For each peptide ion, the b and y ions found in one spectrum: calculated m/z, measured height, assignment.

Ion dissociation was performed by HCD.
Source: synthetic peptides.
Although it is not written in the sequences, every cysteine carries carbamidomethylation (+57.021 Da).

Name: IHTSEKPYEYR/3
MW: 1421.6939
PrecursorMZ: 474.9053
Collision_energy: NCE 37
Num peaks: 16
175.119 14 y1
251.150 36 b2
338.182 39 y2
352.198 4 b3
364.174 22 y5²⁺
428.222 5 y6²⁺
467.225 18 y3
536.259 3 y8²⁺
586.783 6 y9²⁺
630.288 42 y4
655.312 1 y10²⁺
727.341 100 y5
855.436 8 y6
984.479 4 y7
1071.510 3 y8
1172.558 2 y9

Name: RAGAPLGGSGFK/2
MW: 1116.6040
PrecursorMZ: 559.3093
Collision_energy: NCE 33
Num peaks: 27
147.113 66 y1
228.146 2 b2
283.674 3 b6²⁺
285.167 2 b3
294.181 33 y2
312.185 13 b7²⁺
340.696 9 b8²⁺
351.203 25 y3
356.204 24 b4
384.212 5 b9²⁺
412.722 4 b10²⁺
438.235 14 y4
453.257 4 b5
486.257 2 b11²⁺
495.256 11 y5
552.278 24 y6
566.341 35 b6
623.362 21 b7
665.362 4 y7
680.384 27 b8
762.414 19 y8
767.416 20 b9
824.437 100 b10
833.452 2 y9
890.473 5 y10
961.510 9 y11
971.506 49 b11

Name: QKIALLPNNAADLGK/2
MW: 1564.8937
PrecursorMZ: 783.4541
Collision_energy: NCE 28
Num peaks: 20
147.113 6 y1
204.134 8 y2
257.161 6 b2
317.218 9 y3
370.245 21 b3
432.245 3 y4
441.282 5 b4
503.282 4 y5
554.366 7 b5
574.320 2 y6
667.450 17 b6
688.362 3 y7
719.425 4 y14²⁺
802.405 2 y8
899.458 100 y9
1012.542 33 y10
1125.626 19 y11
1196.663 27 y12
1249.690 2 b12
1309.747 22 y13

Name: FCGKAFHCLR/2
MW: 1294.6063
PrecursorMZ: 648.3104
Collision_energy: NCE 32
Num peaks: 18
175.119 22 y1
288.203 5 y2
308.106 29 b2
365.128 7 b3
402.203 5 y6²⁺
448.234 24 y3
466.250 12 y7²⁺
494.761 42 y8²⁺
564.260 10 b5
574.776 61 y9²⁺
585.293 44 y4
711.328 5 b6
732.361 58 y5
803.398 100 y6
848.387 7 b7
931.493 12 y7
988.515 83 y8
1121.502 5 b9

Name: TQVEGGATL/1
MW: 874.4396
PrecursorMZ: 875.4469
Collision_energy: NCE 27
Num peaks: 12
230.114 64 b2
233.150 8 y2
329.182 43 b3
418.230 15 y5
458.225 58 b4
515.246 31 b5
547.272 52 y6
572.267 27 b6
643.305 100 b7
646.341 48 y7
744.352 62 b8
774.399 2 y8

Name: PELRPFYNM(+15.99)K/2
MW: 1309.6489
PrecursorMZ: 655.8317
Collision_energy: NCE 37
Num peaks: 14
147.113 62 y1
227.103 69 b2
294.148 27 y2
340.187 12 b3
370.708 14 b6²⁺
408.191 14 y3
452.240 18 b7²⁺
496.288 68 b4
509.261 45 b8²⁺
542.784 10 y8²⁺
740.409 42 b6
815.376 7 y6
903.472 69 b7
1017.515 100 b8

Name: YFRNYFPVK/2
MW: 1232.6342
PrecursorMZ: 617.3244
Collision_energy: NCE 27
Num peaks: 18
147.113 44 y1
246.181 4 y2
311.139 2 b2
343.234 59 y3
372.677 1 b5²⁺
446.211 15 b6²⁺
462.259 1 y7²⁺
467.240 3 b3
490.302 5 y4
494.737 34 b7²⁺
535.793 2 y8²⁺
544.272 3 b8²⁺
581.283 3 b4
744.346 12 b5
767.409 2 y6
891.415 100 b6
923.510 3 y7
1087.536 50 b8

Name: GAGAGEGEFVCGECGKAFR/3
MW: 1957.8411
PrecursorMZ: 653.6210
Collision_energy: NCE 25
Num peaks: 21
129.066 9 b2
186.087 17 b3
257.124 13 b4
314.146 2 b5
393.224 2 y3
443.188 2 b6
462.721 2 y8²⁺
542.737 9 y9²⁺
578.341 2 y5
592.271 11 y10²⁺
665.805 17 y11²⁺
730.326 9 y12²⁺
738.372 2 y6
758.837 81 y13²⁺
823.359 23 y14²⁺
851.869 100 y15²⁺
887.388 13 y16²⁺
915.898 44 y17²⁺
924.436 3 y8
1084.466 8 y9
1183.535 2 y10